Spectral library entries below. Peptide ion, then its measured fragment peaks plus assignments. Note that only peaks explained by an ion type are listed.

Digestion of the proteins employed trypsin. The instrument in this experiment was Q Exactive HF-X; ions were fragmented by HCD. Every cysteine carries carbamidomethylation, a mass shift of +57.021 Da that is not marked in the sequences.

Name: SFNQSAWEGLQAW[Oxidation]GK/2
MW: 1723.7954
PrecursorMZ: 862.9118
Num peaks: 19
120.083 163 imm F
129.104 119 y1-H2O
147.115 141 y1
159.094 82 imm W
204.137 247 y2
207.116 387 a2
235.110 202 b2
243.113 372 NQ internal
349.156 98 b3
388.203 999 y3-H2O
406.214 164 y3
605.313 147 y5
775.420 285 y7
886.454 113 y8-H2O
904.464 227 y8
1072.539 97 y9-H2O
1090.548 311 y9
1161.581 208 y10
1248.614 237 y11
Assignment confidence: 0.90

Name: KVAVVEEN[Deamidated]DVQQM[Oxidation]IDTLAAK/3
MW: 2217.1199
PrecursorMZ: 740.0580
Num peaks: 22
101.072 397 imm Q
129.104 734 y1-H2O
147.115 443 y1
218.153 392 y2
289.192 463 y3
398.283 432 b4
494.768 415 y9-H2O^2
497.351 414 b5
503.325 289 y5
558.795 381 y10-H2O^2
567.803 178 y10^2
618.355 789 y6
731.443 663 y7
744.362 240 b13^2
755.440 166 b7
878.474 543 y8
942.532 173 y9-CH4SO
985.495 999 b9
989.515 342 y9-NH3
1006.536 486 y9
1084.565 538 b10
1212.632 306 b11
Assignment confidence: 0.95

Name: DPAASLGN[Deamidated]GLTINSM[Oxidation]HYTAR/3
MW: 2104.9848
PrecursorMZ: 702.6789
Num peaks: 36
136.078 71 imm Y
169.100 125 PA internal
175.122 121 y1
185.095 361 a2
213.090 494 b2
215.142 72 LT internal
240.137 131 PAA internal
266.117 190 b3-H2O
284.128 999 b3
327.170 100 a4
347.209 141 y3
355.166 444 b4
424.187 171 b5-H2O
442.199 211 b5
510.274 159 y4
537.273 122 b6-H2O
555.283 93 b6
605.297 135 y10^2
647.335 126 y5
690.350 179 y12^2
744.375 116 y14-CH4SO^2
747.864 74 y13^2
776.375 365 y14^2
817.401 75 y7-CH4SO
832.917 160 y15^2
844.437 82 y16-CH4SO^2
876.435 281 y16^2
881.403 118 y7
911.953 140 y17^2
931.449 148 y8-CH4SO
947.472 70 y18^2
995.449 291 y8
1044.534 80 y9-CH4SO
1108.532 138 y9
1145.584 94 y10-CH4SO
1209.581 205 y10
Assignment confidence: 0.99